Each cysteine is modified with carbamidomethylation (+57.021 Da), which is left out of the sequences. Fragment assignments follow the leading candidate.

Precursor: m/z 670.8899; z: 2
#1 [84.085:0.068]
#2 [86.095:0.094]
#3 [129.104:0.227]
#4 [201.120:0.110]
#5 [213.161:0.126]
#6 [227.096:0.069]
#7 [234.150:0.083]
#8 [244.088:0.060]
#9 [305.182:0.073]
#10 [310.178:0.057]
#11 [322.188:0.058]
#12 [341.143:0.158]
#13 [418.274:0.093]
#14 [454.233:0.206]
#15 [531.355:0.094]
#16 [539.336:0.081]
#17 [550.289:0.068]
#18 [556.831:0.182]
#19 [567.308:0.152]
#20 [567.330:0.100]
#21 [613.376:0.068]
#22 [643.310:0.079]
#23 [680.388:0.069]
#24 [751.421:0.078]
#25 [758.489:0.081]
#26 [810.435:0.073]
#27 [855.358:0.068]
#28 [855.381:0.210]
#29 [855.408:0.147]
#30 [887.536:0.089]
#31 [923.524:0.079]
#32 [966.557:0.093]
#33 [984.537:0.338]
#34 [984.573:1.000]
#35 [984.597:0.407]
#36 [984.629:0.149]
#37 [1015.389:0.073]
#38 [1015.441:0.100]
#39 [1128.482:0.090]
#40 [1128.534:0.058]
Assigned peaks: immonium L/I (86.095); a_2 (201.120); y_3 (305.182); y_4 (418.274); internal PENL (454.233); y_5 (531.355); y_10^2+ (556.831); y_11^2+ (613.376); y_7 (758.489); b_7 (810.435); y_8 (887.536); b_8 (923.524); y_9-H2O (966.557); y_9 (984.573)
Ranking:
- DLKPENLLLASK (very high)
Explained intensity: 42%; Precursor neutral mass: 1339.765 Da

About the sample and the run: This sample is of Homo sapiens origin. Proteolysis was carried out with trypsin. Measured on TripleTOF 5600.